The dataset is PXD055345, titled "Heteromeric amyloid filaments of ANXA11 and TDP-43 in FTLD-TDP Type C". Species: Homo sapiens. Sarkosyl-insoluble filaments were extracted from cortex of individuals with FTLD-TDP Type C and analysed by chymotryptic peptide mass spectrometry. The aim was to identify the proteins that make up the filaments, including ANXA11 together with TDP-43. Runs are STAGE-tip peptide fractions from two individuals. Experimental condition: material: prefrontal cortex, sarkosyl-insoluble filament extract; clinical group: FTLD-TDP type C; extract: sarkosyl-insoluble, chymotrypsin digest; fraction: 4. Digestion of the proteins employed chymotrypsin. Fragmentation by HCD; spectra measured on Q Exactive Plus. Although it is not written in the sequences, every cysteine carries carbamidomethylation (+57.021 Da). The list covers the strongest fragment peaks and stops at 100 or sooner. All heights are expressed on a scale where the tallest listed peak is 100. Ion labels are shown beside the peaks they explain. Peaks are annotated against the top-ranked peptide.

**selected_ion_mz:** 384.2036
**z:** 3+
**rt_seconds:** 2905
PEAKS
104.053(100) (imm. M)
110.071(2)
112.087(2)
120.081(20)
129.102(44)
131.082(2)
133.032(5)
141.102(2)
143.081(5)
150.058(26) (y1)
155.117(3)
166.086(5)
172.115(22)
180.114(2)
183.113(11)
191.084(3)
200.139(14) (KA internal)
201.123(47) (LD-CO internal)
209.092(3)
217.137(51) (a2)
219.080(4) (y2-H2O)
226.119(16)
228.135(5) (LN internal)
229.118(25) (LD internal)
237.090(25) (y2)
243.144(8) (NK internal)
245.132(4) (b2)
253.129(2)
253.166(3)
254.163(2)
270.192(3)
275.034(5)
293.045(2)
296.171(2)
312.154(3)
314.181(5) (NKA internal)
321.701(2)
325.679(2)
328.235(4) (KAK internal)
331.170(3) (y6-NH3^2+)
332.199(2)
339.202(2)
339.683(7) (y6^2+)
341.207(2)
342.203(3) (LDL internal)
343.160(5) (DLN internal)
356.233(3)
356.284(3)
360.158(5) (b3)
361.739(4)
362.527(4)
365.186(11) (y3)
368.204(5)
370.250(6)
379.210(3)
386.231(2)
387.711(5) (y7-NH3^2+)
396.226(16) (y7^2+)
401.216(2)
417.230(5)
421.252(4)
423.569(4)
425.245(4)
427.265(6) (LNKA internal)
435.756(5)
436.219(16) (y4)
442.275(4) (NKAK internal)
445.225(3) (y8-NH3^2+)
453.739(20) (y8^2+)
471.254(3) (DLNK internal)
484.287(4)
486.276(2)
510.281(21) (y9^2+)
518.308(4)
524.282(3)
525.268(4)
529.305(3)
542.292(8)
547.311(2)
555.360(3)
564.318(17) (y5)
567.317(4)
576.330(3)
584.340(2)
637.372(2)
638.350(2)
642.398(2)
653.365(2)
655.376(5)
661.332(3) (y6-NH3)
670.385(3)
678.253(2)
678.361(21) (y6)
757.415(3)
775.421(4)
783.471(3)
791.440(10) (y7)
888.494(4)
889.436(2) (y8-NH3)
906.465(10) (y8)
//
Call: MLDLNKAKSM
Confidence: very high, 99%
Modified residues: none; Elemental formula: C48H87N13O15S2; Explained intensity: 62%; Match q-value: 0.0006; Protein match: Trifunctional enzyme subunit beta, mitochondrial (HADHB, P55084); Position in protein: 183-192; Taxon: Homo sapiens; Observed mass: 1149.589 Da; Cleavage: one end was not made by the enzyme; Residues the ladder does not order: none